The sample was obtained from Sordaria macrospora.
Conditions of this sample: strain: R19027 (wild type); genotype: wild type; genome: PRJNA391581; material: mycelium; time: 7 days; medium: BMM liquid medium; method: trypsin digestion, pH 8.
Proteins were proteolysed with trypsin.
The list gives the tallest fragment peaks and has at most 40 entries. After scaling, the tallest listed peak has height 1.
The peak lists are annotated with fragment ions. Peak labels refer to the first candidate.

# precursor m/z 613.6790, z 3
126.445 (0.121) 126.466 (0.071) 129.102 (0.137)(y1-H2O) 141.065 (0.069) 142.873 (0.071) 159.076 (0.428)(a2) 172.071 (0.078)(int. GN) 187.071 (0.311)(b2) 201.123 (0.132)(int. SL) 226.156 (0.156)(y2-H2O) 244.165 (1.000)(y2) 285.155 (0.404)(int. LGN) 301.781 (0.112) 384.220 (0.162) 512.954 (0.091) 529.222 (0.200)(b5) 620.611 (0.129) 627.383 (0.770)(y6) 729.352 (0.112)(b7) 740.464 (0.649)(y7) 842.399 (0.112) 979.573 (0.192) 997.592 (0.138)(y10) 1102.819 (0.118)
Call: DAENVSLLGTVLGNLVPK
Chance of being right: 0.90
Elemental formula: C81H139N21O27; Explained intensity: 78%; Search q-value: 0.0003; Protein: Serine hydrolase domain-containing protein (SMACR_07687, A0A8S8ZVQ6)